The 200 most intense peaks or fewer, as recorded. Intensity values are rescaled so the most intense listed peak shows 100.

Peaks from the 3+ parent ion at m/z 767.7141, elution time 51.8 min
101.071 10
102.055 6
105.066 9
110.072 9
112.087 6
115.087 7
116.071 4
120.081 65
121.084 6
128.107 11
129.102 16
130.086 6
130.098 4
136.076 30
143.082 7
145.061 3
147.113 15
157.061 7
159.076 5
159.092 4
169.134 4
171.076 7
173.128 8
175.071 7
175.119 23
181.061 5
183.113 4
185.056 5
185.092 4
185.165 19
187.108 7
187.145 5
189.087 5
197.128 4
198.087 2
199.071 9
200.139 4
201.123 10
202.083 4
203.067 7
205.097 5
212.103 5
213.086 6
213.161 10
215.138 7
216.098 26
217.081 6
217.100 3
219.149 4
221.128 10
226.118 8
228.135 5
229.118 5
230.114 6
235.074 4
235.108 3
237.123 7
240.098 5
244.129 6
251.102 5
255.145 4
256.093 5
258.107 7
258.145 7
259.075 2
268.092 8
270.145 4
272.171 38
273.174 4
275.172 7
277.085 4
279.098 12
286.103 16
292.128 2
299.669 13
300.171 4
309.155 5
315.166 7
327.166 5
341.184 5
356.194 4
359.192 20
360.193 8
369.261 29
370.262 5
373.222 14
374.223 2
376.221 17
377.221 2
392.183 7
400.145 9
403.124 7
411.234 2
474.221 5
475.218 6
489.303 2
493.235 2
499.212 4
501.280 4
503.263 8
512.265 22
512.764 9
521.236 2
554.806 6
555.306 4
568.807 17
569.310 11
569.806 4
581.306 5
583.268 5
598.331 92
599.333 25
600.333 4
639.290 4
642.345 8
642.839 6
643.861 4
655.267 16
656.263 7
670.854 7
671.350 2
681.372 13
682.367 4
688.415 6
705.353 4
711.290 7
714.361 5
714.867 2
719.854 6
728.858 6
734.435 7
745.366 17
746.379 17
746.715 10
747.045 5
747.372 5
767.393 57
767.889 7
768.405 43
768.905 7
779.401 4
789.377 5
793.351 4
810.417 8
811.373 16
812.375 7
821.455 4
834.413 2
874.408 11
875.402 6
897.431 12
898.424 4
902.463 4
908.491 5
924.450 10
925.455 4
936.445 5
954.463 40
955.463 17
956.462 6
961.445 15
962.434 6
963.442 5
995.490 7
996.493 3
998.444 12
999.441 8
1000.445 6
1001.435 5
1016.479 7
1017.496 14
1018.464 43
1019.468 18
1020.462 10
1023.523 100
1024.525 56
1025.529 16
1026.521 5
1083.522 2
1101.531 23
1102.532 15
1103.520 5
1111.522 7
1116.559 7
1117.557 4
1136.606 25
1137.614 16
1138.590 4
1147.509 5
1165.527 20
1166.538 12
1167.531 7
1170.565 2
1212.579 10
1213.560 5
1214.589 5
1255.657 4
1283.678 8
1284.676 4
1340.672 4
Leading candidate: VLRPPGGGSSDIFGSEM(+15.99)PQTPR
Match probability: 0.99
Competing matches: none in contention
PTMs: oxidation on M17
Elemental formula: C98H157N29O33S
Theoretical neutral mass: 2300.1219 Da
Error: -0.6 ppm
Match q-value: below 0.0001
Neutral mass: 2300.120 Da
Ion assignments: y1 at 175.12 | y2 at 272.17 | y3 at 373.22 | y4 at 501.28 | y5 at 598.33 | y5^2+ at 299.67 | y6 at 745.37 | y7 at 874.41 | y8 at 961.45 | y9 at 1018.46 | y10 at 1165.53 | y10^2+ at 583.27 | y21^2+ at 1101.53 | b2 at 213.16 | b3 at 369.26 | b8 at 734.44 | b9 at 821.46 | b9^2+ at 411.23 | b10 at 908.49 | b11 at 1023.52 | b11^2+ at 512.27 | b12 at 1136.61 | b12^2+ at 568.81 | b13 at 1283.68 | b13^2+ at 642.35 | b14^2+ at 670.85 | b15^2+ at 714.36 | y2-NH3 at 255.15 | y3-NH3 at 356.19 | y5-NH3 at 581.31 | y6-CH4SO at 681.37 | y9-CH4SO at 954.46 | y9-NH3 at 1001.44 | y10-H2O at 1147.51 | b11-H2O^2+ at 503.26 | a2 at 185.17 | precursor-CH4SO^3+ at 746.38 | int. GS at 145.06 | int. SS-H2O at 157.06 | int. SS at 175.07 | int. SD-H2O at 185.06 | int. SE-CO at 189.09 | int. SE-H2O at 199.07 | int. DI-CO at 201.12 | int. GGS at 202.08 | int. SD at 203.07 | int. FG at 205.10 | int. PGG at 212.10 | int. SE at 217.08 | int. PQ at 226.12 | int. DI at 229.12 | int. QT at 230.11 | int. EM(+15.99)-H2O at 259.08 | int. EM(+15.99) at 277.09 | int. FGS at 292.13 | int. PPGG at 309.16 | int. PQT at 327.17 | immonium Q at 101.07 | immonium E at 102.06 | immonium R-NH3 at 112.09 | immonium F at 120.08 | immonium F isotope at 121.08 | y2 isotope at 273.17 | y5^2+ isotope at 300.17 | b3 isotope at 370.26 | y3 isotope at 374.22 | b11^2+ isotope at 512.76 | b12^2+ isotope at 569.31 | y5 isotope at 599.33 | y5 2nd isotope at 600.33 | b14^2+ isotope at 671.35 | b15^2+ isotope at 714.87 | precursor-CH4SO^3+ isotope at 746.72 | precursor-CH4SO^3+ 2nd isotope at 747.05 | y9-CH4SO isotope at 955.46 | y9-CH4SO 2nd isotope at 956.46 | y9 isotope at 1019.47 | b11 isotope at 1024.53 | b11 2nd isotope at 1025.53 | b12 isotope at 1137.61 | y10 isotope at 1166.54 | b13 isotope at 1284.68

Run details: The sample analysed here came from Drosophila melanogaster. Peptides were produced with trypsin as the protease. Instrument: Q Exactive; fragmentation: HCD.